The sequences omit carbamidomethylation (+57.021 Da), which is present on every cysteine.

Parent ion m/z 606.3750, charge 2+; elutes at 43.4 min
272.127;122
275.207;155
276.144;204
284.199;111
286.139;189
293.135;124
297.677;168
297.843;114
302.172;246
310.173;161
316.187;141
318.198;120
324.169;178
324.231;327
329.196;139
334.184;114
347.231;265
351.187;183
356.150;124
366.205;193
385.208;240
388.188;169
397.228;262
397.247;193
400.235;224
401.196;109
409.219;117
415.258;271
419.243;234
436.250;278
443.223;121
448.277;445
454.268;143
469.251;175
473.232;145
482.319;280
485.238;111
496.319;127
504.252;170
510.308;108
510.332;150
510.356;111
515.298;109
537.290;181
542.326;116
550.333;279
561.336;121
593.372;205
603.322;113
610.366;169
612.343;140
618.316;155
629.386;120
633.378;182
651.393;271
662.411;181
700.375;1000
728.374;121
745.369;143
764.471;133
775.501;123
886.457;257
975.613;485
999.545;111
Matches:
* HVSLITITLSK - secure, 99%
Bond coverage: 7 of 10
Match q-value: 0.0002
Source protein: DNA/RNA-binding protein Alba-like domain-containing protein (LOC123426723, M0UVQ5)
Species: Hordeum vulgare
Identified fragments:
302.172  internal TLS
316.187  internal TIT
324.169  b3
347.231  y3
415.258  internal SLIT
419.243  b4-H2O
448.277  y4
550.333  b5
633.378  b6-H2O
651.393  b6
662.411  y6
764.471  b7
775.501  y7
975.613  y9
Likely interfering peptide: LPLWPSAQAAR/2 at m/z 605.34, with b3 324.231, b4 510.308, y6 603.322, y7 700.375, y8 886.457, y9 999.545

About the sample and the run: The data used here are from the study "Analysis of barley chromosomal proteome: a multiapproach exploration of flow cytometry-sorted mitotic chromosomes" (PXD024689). Taxon: Hordeum vulgare. The sample: strain: Morex. Proteins were subjected to digestion with trypsin. Instrument for these spectra: maXis.